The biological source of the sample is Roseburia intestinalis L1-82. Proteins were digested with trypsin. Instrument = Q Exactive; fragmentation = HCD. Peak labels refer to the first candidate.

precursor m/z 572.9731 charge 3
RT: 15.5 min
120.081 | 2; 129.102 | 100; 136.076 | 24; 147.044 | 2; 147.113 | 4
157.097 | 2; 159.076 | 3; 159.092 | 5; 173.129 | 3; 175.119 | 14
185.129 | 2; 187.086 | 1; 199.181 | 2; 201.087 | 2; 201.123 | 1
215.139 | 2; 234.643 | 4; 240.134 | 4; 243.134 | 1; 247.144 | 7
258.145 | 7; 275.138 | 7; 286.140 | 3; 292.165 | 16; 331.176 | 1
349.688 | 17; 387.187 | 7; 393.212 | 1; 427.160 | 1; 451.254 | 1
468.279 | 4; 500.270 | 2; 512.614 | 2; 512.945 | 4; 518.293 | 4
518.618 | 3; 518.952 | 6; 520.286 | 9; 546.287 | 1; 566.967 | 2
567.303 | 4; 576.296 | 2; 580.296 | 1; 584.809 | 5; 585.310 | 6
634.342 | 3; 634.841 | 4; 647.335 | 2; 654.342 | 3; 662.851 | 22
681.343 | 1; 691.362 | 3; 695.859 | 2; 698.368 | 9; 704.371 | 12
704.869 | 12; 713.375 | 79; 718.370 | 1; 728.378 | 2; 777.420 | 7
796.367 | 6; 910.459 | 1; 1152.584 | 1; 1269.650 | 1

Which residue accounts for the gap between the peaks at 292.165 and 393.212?
Here the gap is 101.047, a match for threonine (T) with its residue mass of 101.048.

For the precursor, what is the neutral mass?
Taking the proton mass 1.00728 off the m/z and then multiplying by 3 gives 1715.897 Da.

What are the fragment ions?
ion	m/z
int GV-CO	129.10
y_12^2	713.38
Y immonium	136.08
y_11^2	662.85
y_5^2	349.69
b_2	292.17
y_1	175.12
y_12-H2O^2+i	704.87
y_12-H2O^2	704.37
y_5	698.37
y_8^2	520.29
b_2-NH3	275.14
int TGV	258.15
y_13^2	777.42
int TGVE	387.19
y_9^2+i	585.31
y_6-NH3	796.37
y_9^2	584.81
y_3^2	234.64
int TGV-H2O	240.13
y_10^2+i	634.84
y_3	468.28
int TG	159.08
y_10^2	634.34
int GVE	286.14
y_11-NH3^2	654.34
y_13^3	518.62
p-H2O^3	566.97
y_9-NH3^2	576.30
int EL-CO	215.14
int GV	157.10
y_3-NH3	451.25
y_5-NH3	681.34
y_4-NH3	580.30
int EL	243.13
b_3	393.21

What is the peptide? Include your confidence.
YKTGVELIDTEHRR - 99%